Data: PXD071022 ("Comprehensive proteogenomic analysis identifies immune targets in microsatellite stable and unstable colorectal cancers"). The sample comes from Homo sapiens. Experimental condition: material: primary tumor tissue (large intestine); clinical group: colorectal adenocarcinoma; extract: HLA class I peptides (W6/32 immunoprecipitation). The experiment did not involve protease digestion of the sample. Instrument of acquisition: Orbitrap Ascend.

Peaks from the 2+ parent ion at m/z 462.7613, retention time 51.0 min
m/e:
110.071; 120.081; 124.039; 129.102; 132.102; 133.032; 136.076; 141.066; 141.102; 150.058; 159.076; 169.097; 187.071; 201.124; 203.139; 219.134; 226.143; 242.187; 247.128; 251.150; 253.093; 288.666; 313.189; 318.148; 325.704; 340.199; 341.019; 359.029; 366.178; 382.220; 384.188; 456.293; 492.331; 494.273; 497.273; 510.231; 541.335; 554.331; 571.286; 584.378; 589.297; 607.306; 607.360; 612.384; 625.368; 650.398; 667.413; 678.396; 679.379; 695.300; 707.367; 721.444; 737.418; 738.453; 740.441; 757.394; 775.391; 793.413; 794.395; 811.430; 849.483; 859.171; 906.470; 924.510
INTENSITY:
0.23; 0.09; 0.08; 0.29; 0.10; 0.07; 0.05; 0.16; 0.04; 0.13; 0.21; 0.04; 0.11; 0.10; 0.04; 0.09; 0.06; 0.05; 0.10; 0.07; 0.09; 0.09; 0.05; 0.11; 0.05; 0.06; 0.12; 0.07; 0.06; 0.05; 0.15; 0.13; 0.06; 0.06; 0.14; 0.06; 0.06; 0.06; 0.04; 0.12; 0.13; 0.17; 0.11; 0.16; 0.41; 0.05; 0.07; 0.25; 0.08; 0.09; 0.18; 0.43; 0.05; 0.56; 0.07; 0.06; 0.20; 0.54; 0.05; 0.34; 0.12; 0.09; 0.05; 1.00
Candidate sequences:
#1 GEIKIHDL (confidence 99%)
Calculated mass: 923.5076 Da
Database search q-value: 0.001
Protein match: ATP-binding cassette sub-family C member 9 (ABCC9, O60706)
Residues: 1310-1317
Organism: Homo sapiens
Observed mass: 923.508 Da
Stretches of unproven order: G1-E2
Peak assignments: 132.10 (y1); 247.13 (y2); 384.19 (y3); 497.27 (y4); 625.37 (y5); 313.19 (y5^2+); 738.45 (y6); 187.07 (b2); 541.34 (b5); 678.40 (b6); 366.18 (y3-H2O); 607.36 (y5-H2O); 849.48 (y7-H2O); 159.08 (a2); 650.40 (a6); 924.51 (precursor); 492.33 (int(IKIH)); 494.27 (int(KIHD)); 110.07 (imm H)